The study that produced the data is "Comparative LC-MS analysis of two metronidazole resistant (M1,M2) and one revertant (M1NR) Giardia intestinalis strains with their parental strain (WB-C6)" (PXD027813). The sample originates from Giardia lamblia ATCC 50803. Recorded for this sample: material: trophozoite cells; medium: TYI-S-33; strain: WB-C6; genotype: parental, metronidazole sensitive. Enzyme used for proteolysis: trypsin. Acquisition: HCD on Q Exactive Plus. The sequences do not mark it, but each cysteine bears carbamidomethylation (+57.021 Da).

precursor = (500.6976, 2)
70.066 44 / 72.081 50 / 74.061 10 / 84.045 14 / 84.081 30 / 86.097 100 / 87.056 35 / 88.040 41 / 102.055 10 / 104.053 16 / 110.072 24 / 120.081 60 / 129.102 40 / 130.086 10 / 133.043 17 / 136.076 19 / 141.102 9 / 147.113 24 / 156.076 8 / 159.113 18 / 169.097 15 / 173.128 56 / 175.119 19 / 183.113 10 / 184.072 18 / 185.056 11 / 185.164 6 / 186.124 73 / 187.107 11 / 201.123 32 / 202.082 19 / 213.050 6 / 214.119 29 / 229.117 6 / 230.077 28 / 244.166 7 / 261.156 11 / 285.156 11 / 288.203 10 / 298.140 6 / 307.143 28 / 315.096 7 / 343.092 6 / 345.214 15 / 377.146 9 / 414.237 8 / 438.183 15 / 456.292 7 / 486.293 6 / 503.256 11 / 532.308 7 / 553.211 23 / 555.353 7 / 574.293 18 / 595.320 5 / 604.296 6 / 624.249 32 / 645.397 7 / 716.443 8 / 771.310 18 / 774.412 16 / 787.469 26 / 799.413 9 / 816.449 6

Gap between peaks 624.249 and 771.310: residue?
The difference is 147.061, which corresponds to phenylalanine (F), residue mass 147.068.

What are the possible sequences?
NDFADMCK
Certainty: 0.99

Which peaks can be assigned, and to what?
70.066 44 [n/a] / 72.081 50 [n/a] / 74.061 10 [n/a] / 84.045 14 [n/a] / 84.081 30 [Imm-K-NH3] / 86.097 100 [n/a] / 87.056 35 [a1] / 88.040 41 [Imm-D] / 102.055 10 [n/a] / 104.053 16 [Imm-M] / 110.072 24 [n/a] / 120.081 60 [Imm-F] / 129.102 40 [y1-H2O] / 130.086 10 [y1-NH3] / 133.043 17 [Imm-C(cam)] / 136.076 19 [n/a] / 141.102 9 [n/a] / 147.113 24 [y1] / 156.076 8 [n/a] / 159.113 18 [n/a] / 169.097 15 [n/a] / 173.128 56 [n/a] / 175.119 19 [n/a] / 183.113 10 [n/a] / 184.072 18 [n/a] / 185.056 11 [n/a] / 185.164 6 [n/a] / 186.124 73 [n/a] / 187.107 11 [n/a] / 201.123 32 [n/a] / 202.082 19 [a2] / 213.050 6 [b2-NH3] / 214.119 29 [n/a] / 229.117 6 [n/a] / 230.077 28 [b2] / 244.166 7 [n/a] / 261.156 11 [n/a] / 285.156 11 [n/a] / 288.203 10 [n/a] / 298.140 6 [n/a] / 307.143 28 [y2] / 315.096 7 [n/a] / 343.092 6 [n/a] / 345.214 15 [n/a] / 377.146 9 [b3] / 414.237 8 [n/a] / 438.183 15 [y3] / 456.292 7 [n/a] / 486.293 6 [n/a] / 503.256 11 [n/a] / 532.308 7 [n/a] / 553.211 23 [y4] / 555.353 7 [n/a] / 574.293 18 [n/a] / 595.320 5 [n/a] / 604.296 6 [n/a] / 624.249 32 [y5] / 645.397 7 [n/a] / 716.443 8 [n/a] / 771.310 18 [y6] / 774.412 16 [n/a] / 787.469 26 [n/a] / 799.413 9 [n/a] / 816.449 6 [n/a]

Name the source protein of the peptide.
Importin beta (GL50803_0015106, A8B9C0, Giardia intestinalis), residues 539 to 546.

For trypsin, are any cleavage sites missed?
It has none.